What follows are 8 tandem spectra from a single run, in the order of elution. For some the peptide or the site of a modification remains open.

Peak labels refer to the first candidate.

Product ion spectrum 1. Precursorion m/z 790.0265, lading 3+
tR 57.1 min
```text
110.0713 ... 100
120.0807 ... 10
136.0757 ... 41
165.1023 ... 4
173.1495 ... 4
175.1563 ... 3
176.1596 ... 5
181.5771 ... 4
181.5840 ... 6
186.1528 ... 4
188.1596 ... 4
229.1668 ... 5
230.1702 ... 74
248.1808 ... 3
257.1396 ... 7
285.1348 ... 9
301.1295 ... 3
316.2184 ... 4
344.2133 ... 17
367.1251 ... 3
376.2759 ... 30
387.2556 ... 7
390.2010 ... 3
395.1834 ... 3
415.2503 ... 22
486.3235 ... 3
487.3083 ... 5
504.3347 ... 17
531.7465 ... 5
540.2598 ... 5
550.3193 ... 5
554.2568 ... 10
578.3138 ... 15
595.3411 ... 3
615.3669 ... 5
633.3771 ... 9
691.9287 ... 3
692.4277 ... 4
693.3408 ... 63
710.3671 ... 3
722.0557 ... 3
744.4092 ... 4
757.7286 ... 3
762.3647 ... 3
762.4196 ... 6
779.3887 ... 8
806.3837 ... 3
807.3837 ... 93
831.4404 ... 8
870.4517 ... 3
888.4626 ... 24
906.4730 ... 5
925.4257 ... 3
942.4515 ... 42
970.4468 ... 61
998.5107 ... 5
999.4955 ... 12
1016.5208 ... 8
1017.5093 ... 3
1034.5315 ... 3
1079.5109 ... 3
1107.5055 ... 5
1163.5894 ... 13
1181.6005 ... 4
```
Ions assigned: y1 at 376.2759; y2 at 504.3347; y3 at 633.3771; y4 at 762.4196; b1 at 344.2133; b2 at 415.2503; b3 at 578.3138; b4 at 693.3408; b5 at 807.3837; b6 at 970.4468; b7 at 1107.5055; b7(2+) at 554.2568; y2-H2O at 486.3235; y2-NH3 at 487.3083; y3-H2O at 615.3669; y4-H2O at 744.4092; y5-H3PO4 at 831.4404; y6-H3PO4 at 888.4626; y7-H3PO4 at 1016.5208; y8-H3PO4 at 1163.5894; a1 at 316.2184; a2 at 387.2556; a3 at 550.3193; a5 at 779.3887; a6 at 942.4515; a7 at 1079.5109; internal HF-CO at 257.1396; internal HF at 285.1348; internal YH at 301.1295; imm H at 110.0713; imm F at 120.0807; imm Y at 136.0757; tag ion at 230.1702
Proposed peptide: [TMT6plex]-NAYDNYHFQGS[Phospho]EEQK[TMT6plex]
Reliability: 0.99

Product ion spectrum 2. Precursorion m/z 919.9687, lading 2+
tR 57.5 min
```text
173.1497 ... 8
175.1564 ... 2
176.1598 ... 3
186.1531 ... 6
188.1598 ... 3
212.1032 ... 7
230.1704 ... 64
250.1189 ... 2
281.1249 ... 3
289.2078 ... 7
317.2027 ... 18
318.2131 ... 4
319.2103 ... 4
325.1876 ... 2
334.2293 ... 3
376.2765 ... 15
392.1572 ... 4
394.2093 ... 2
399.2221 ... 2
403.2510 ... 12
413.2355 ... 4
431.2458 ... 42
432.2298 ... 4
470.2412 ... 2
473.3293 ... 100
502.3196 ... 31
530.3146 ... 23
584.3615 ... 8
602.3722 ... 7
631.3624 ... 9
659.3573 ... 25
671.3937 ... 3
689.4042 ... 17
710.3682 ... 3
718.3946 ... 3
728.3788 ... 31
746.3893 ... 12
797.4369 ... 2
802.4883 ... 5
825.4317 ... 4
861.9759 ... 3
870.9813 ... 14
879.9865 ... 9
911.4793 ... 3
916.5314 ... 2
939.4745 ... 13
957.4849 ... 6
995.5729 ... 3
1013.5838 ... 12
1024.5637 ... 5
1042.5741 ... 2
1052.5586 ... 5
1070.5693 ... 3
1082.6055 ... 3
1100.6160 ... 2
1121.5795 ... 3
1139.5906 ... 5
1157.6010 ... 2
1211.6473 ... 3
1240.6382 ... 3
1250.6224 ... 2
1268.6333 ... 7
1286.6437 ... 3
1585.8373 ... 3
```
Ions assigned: y1 at 376.2765; y2 at 473.3293; y3 at 602.3722; y4 at 689.4042; y5 at 802.4883; y6 at 916.5314; y7 at 1013.5838; b1 at 317.2027; b2 at 431.2458; b3 at 530.3146; b4 at 659.3573; y3-H2O at 584.3615; y4-H2O at 671.3937; y7-H2O at 995.5729; y8-H3PO4 at 1082.6055; y9-H3PO4 at 1211.6473; b2-H2O at 413.2355; b5-H3PO4 at 728.3788; b6-H3PO4 at 825.4317; b7-H3PO4 at 939.4745; b8-H3PO4 at 1052.5586; b9-H3PO4 at 1139.5906; b10-H3PO4 at 1268.6333; a1 at 289.2078; a2 at 403.2510; a3 at 502.3196; a4 at 631.3624; precursor-H3PO4(2+) at 870.9813; internal PN at 212.1032; internal PNI at 325.1876; tag ion at 230.1704
Proposed peptide: [TMT6plex]-SNVES[Phospho]PNISEPK[TMT6plex]
Reliability: 0.99

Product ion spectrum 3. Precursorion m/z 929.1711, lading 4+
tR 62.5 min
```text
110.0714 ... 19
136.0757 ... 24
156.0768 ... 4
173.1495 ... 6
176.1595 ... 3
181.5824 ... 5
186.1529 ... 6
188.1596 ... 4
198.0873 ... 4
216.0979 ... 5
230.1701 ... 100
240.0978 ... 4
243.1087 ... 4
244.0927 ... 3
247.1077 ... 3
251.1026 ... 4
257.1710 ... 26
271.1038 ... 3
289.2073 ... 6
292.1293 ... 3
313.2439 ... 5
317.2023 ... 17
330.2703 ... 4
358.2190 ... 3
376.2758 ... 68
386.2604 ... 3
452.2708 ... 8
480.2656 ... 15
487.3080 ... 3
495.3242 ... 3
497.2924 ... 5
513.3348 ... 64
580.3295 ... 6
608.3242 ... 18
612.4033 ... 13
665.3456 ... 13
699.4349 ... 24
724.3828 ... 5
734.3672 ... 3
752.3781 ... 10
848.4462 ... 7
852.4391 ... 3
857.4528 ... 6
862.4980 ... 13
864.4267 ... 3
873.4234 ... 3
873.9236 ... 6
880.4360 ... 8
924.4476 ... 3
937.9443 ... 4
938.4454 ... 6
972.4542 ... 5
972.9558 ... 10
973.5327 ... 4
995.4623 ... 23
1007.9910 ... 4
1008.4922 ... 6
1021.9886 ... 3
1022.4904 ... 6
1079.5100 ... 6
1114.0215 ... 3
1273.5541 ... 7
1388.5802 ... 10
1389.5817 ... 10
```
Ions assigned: y1 at 376.2758; y2 at 513.3348; y2(2+) at 257.1710; y3 at 612.4033; y4 at 699.4349; y5 at 862.4980; b1 at 317.2023; b2 at 480.2656; b3 at 608.3242; b4 at 665.3456; b5 at 752.3781; b6 at 880.4360; b7 at 995.4623; b9 at 1273.5541; b10 at 1388.5802; b11(2+) at 873.4234; b12(2+) at 937.9443; y2-H2O at 495.3242; y6-NH3 at 973.5327; b5-H2O at 734.3672; b13-H3PO4(2+) at 972.4542; b14-H3PO4(2+) at 1021.9886; a1 at 289.2073; a2 at 452.2708; a3 at 580.3295; a5 at 724.3828; a6 at 852.4391; internal SQ-H2O at 198.0873; internal SQ at 216.0979; internal QD at 244.0927; internal YS at 251.1026; internal YQ at 292.1293; internal K[TMT6plex]E at 487.3080; imm H at 110.0714; imm Y at 136.0757; tag ion at 230.1701; b11(2+) isotope at 873.9236; b12(2+) isotope at 938.4454; b13-H3PO4(2+) isotope at 972.9558; b14-H3PO4(2+) isotope at 1022.4904; b10 isotope at 1389.5817
Proposed peptide: [TMT6plex]-SYQGSQDYDDK[TMT6plex]ES[Phospho]VNSS[Phospho]SQQYSVHK[TMT6plex]
Reliability: 0.35
Other contenders: [TMT6plex]-SYQGSQDYDDK[TMT6plex]ES[Phospho]VNS[Phospho]SSQQYSVHK[TMT6plex] (confidence 0.30); [TMT6plex]-SYQGSQDYDDK[TMT6plex]ES[Phospho]VNSSS[Phospho]QQYSVHK[TMT6plex] (confidence 0.30)
Localization is not certain.

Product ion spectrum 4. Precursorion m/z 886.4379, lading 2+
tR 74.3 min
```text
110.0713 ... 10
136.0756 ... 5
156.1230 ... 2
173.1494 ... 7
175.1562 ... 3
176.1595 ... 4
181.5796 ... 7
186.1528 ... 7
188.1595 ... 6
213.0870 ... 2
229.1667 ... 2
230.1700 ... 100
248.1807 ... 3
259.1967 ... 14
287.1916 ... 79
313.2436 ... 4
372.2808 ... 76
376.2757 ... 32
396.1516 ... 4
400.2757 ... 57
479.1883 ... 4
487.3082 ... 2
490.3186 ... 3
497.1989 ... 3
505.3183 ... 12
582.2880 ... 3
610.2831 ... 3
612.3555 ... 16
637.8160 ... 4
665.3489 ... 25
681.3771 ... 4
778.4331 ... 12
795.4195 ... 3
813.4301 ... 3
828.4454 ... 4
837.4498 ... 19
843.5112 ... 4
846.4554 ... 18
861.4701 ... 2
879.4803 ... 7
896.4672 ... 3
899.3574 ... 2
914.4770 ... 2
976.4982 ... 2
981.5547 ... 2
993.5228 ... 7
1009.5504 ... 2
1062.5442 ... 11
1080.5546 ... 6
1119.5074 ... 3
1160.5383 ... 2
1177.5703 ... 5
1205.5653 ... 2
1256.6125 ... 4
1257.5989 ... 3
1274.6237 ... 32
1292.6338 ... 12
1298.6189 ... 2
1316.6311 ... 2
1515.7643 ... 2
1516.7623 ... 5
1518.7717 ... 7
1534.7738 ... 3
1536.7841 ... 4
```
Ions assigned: y1 at 376.2757; y2 at 505.3183; y3 at 665.3489; y4 at 778.4331; y5 at 879.4803; y6 at 993.5228; b1 at 287.1916; b2 at 400.2757; b4 at 612.3555; y2-H2O at 487.3082; y5-H2O at 861.4701; y6-NH3 at 976.4982; y7-H3PO4 at 1062.5442; y8-H3PO4 at 1177.5703; y9-H3PO4 at 1274.6237; y9-H3PO4(2+) at 637.8160; b5-H3PO4 at 681.3771; b6-H3PO4 at 795.4195; b7-H3PO4 at 896.4672; b8-H3PO4 at 1009.5504; b10-H3PO4 at 1298.6189; a1 at 259.1967; a2 at 372.2808; precursor-H3PO4(2+) at 837.4498; internal PD at 213.0870; tag ion at 230.1700
Proposed peptide: [TMT6plex]-GIPDS[Phospho]NTLC[Carbamidomethyl]EK[TMT6plex]
Reliability: 0.99

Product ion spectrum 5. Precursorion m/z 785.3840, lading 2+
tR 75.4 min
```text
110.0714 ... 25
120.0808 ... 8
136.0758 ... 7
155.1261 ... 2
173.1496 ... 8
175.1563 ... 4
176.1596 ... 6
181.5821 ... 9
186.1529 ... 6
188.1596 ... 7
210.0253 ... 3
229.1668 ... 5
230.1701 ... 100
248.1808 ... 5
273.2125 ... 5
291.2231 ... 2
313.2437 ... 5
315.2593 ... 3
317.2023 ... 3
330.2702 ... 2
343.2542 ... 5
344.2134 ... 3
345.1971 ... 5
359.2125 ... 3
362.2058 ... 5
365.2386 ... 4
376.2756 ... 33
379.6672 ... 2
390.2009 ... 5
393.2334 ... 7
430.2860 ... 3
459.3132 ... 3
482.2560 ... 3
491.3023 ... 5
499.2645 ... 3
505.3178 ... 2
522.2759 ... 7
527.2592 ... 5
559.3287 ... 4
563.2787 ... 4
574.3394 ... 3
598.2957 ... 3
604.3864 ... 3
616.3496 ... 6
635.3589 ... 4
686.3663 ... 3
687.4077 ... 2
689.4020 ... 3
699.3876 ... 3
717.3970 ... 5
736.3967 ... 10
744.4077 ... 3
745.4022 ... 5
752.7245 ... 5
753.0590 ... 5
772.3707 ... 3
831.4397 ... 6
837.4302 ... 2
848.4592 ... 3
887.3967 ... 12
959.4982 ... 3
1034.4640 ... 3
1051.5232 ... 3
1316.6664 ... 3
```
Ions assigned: y1 at 376.2756; y2 at 491.3023; b1 at 393.2334; b2 at 522.2759; b3 at 635.3589; y5-H3PO4 at 837.4302; a1 at 365.2386; precursor-H3PO4(2+) at 736.3967; imm Y at 136.0758; tag ion at 230.1701
Proposed peptide: [TMT6plex]-YELYS[Phospho]NDK[TMT6plex]
Reliability: 0.90
Other contenders: [TMT6plex]-YELY[Phospho]SNDK[TMT6plex] (confidence 0.05)
Localization is not certain.

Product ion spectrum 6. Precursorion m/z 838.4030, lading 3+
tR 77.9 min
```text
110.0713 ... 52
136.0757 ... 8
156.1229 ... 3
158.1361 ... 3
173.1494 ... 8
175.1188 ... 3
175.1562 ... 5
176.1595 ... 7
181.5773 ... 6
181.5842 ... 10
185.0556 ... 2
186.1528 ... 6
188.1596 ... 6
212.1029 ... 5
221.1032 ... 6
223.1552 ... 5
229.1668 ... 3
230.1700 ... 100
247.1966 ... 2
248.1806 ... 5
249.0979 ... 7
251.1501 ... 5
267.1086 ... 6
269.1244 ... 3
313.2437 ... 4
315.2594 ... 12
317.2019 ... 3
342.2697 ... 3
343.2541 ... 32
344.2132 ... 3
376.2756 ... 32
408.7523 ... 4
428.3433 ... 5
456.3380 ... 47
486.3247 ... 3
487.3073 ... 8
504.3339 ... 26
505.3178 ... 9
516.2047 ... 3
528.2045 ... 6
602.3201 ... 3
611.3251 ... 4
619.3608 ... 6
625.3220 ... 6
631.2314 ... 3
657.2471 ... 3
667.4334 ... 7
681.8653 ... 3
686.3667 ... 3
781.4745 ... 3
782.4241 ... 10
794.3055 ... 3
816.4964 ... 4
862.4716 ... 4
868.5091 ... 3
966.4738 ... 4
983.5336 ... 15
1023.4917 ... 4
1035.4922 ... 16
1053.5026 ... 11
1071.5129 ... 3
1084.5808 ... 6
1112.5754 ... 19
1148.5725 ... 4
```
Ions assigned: y1 at 376.2756; y2 at 504.3339; y3 at 619.3608; y4 at 782.4241; b1 at 343.2541; b2 at 456.3380; b4 at 667.4334; b5 at 781.4745; b6 at 868.5091; b7 at 983.5336; b8 at 1112.5754; b9(2+) at 625.3220; b10(2+) at 681.8653; y2-H2O at 486.3247; y2-NH3 at 487.3073; y6-H3PO4 at 966.4738; y7-H3PO4 at 1053.5026; a1 at 315.2594; a2 at 428.3433; a8 at 1084.5808; internal PN at 212.1029; internal HL-CO at 223.1552; internal EH-H2O at 249.0979; internal HL at 251.1501; internal EH at 267.1086; internal PNNSD at 528.2045; internal PNNSDE at 657.2471; imm H at 110.0713; imm Y at 136.0757; tag ion at 230.1700
Proposed peptide: [TMT6plex]-IIPNNSDEHLSS[Phospho]DYDQK[TMT6plex]
Reliability: 0.80
Other contenders: [TMT6plex]-IIPNNSDEHLS[Phospho]SDYDQK[TMT6plex] (confidence 0.20)
Localization is not certain.

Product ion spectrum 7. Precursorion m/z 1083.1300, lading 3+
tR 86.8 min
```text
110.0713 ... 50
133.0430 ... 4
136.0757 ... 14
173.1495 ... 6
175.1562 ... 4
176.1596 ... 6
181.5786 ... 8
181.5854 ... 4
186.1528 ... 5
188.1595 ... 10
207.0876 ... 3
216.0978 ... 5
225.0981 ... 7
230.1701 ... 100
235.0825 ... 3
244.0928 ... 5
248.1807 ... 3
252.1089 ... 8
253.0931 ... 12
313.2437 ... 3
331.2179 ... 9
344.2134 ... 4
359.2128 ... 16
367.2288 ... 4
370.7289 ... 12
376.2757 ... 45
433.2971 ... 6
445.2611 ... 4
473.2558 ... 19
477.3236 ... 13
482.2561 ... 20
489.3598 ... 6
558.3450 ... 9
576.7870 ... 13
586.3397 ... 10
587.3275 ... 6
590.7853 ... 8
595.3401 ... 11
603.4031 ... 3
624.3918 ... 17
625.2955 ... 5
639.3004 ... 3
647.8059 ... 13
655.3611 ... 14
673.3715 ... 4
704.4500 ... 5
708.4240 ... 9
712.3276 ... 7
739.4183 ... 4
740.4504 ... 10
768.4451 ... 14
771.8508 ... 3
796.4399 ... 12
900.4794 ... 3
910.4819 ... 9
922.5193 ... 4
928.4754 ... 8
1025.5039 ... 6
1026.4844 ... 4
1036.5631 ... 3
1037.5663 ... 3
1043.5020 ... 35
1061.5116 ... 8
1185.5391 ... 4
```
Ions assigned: y1 at 376.2757; y2 at 477.3236; y3 at 624.3918; y4 at 739.4183; y5 at 796.4399; y6 at 910.4819; y7 at 1025.5039; y8 at 1185.5391; b1 at 359.2128; b2 at 473.2558; b3 at 586.3397; b4-H3PO4 at 655.3611; b5-H3PO4 at 768.4451; b6-H3PO4 at 928.4754; b7-H3PO4 at 1043.5020; b8-H3PO4(2+) at 590.7853; b9-H3PO4(2+) at 647.8059; b10-H3PO4(2+) at 712.3276; a1 at 331.2179; a2 at 445.2611; a3 at 558.3450; internal TN at 216.0978; internal DH-CO at 225.0981; internal NE at 244.0928; internal HN at 252.1089; internal DH at 253.0931; imm H at 110.0713; imm C(cam) at 133.0430; imm Y at 136.0757; tag ion at 230.1701
Proposed peptide: [TMT6plex]-ENLS[Phospho]LC[Carbamidomethyl]DHNEYTNYC[Carbamidomethyl]DNGDFTK[TMT6plex]
Reliability: 0.99

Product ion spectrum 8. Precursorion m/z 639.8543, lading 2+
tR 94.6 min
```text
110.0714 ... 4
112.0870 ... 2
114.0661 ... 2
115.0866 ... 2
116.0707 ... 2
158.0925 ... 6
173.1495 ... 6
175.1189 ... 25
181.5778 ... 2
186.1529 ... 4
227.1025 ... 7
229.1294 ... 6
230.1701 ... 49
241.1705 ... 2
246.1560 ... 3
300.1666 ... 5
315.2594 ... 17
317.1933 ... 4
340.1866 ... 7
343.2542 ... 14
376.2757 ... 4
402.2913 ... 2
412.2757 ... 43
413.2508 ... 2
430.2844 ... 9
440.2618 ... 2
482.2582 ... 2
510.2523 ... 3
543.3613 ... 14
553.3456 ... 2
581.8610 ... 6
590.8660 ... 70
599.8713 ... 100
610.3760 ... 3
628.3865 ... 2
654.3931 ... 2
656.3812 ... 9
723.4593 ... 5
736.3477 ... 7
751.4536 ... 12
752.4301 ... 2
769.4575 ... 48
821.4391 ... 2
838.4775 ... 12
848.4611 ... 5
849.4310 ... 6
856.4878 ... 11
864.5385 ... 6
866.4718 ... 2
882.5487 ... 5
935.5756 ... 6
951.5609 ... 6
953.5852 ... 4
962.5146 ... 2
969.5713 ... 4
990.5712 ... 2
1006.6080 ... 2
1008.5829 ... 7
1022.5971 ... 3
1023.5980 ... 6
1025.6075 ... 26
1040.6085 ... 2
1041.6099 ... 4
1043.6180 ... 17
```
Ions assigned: y1 at 175.1189; y2 at 246.1560; y3 at 317.1933; y5 at 543.3613; y7 at 769.4575; b1 at 343.2542; b2 at 510.2523; b4 at 736.3477; b5 at 849.4310; b6 at 962.5146; y1-NH3 at 158.0925; y2-NH3 at 229.1294; y3-NH3 at 300.1666; y4-NH3 at 413.2508; y6-H2O at 654.3931; y7-NH3 at 752.4301; y8-H3PO4 at 838.4775; b2-H3PO4 at 412.2757; b5-H3PO4 at 751.4536; b6-H3PO4 at 864.5385; b7-H3PO4 at 935.5756; b8-H3PO4 at 1006.6080; a1 at 315.2594; a2 at 482.2582; a5 at 821.4391; precursor-H3PO4(2+) at 590.8660; internal PE at 227.1025; internal PEI at 340.1866; imm R-NH3 at 112.0870; tag ion at 230.1701
Proposed peptide: [TMT6plex]-IS[Phospho]PEILAAR
Reliability: 0.99

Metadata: Sample origin: Plasmodium falciparum 3D7. Saponin-lysed schizont pellets, urea lysis, LysC/trypsin digestion, TMT10plex labelling and pooling, SMOAC (TiO2 then Fe-NTA) phosphopeptide enrichment, basic reversed-phase fractionation; Orbitrap Eclipse with HCD MS2 or SPS-MS3 acquisition. Recorded for this sample: strain: 3D7 DiCre PP7-HA:loxP; material: schizonts (saponin-lysed parasite pellet); medium: RPMI 1640 with Albumax II in human erythrocytes; extract: SMOAC phosphopeptide enrichment, basic reversed-phase fractionation; tmt channels: vehicle (DMSO) vs rapamycin-induced PP7 disruption, 5 each; fraction: fraction 4. Digestion protease: trypsin. Acquisition details: instrument Orbitrap Eclipse, fragmentation HCD.